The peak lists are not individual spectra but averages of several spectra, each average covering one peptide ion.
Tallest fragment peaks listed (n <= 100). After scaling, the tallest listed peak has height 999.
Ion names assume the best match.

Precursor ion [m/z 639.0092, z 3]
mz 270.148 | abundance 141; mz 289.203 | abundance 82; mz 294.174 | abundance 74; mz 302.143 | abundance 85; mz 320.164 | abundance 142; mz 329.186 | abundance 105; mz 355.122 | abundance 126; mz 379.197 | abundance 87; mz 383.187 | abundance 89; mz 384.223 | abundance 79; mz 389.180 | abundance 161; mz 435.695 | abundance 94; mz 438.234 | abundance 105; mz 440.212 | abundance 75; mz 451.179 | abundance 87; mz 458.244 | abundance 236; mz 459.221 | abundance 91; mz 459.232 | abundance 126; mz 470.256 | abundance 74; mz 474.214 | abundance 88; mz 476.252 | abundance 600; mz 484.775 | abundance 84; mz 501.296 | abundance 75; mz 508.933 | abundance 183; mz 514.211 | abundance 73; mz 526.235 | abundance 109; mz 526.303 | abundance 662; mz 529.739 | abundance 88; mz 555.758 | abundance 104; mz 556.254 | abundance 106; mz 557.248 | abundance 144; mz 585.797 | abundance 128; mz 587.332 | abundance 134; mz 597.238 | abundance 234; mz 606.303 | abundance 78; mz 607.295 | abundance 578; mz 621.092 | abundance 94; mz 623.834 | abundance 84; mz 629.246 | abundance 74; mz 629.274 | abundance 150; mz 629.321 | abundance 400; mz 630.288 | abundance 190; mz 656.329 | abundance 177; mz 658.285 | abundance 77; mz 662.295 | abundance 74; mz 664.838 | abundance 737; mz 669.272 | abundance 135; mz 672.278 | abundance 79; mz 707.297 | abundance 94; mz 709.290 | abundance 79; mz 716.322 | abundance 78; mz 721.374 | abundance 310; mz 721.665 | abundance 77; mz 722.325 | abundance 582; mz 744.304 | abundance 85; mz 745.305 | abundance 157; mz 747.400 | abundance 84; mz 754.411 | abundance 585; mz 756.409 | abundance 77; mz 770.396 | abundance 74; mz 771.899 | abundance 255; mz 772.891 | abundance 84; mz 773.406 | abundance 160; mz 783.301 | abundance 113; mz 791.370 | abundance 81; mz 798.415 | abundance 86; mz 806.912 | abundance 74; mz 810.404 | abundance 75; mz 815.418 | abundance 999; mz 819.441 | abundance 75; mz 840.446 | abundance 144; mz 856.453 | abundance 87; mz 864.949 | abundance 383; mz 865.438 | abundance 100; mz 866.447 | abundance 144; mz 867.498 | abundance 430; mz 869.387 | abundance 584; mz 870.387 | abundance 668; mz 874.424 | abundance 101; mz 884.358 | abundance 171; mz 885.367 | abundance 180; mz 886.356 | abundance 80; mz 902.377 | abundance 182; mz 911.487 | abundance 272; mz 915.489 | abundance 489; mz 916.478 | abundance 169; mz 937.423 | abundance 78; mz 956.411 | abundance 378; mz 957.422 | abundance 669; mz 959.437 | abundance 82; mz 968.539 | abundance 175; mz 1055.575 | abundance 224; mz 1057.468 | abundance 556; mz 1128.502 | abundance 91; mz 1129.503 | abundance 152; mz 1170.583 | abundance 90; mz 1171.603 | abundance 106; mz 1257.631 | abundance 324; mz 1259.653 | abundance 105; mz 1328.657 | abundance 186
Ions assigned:
y4 526.303
y6 754.411
y7 867.498
y8 968.539
y8 2+ 484.775
y9 1055.575
y10 1170.583
y10 2+ 585.797
y11 1257.631
y11 2+ 629.321
y12 1328.657
y12 2+ 664.838
y13 2+ 721.374
y14 2+ 771.899
y15 2+ 815.418
y16 2+ 864.949
b6 587.332
y8-NH3 2+ 476.252
y12-NH3 2+ 656.329
y15-NH3 2+ 806.912
y16-NH3 2+ 856.453
y16 2+ isotope 865.438
y10 isotope 1171.603
Best hit: SVVSTLASDSTLDITHIR
Assignment confidence: 99%
Next best: none
PTMs: none
Formula: C81H139N23O30
Cleavages seen: 12 of 17
Order not fixed by the main ion series: S1-V2, D13-I14, T15-R18

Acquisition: The sample was obtained from Zea mays. Note that fragmentation was by CID.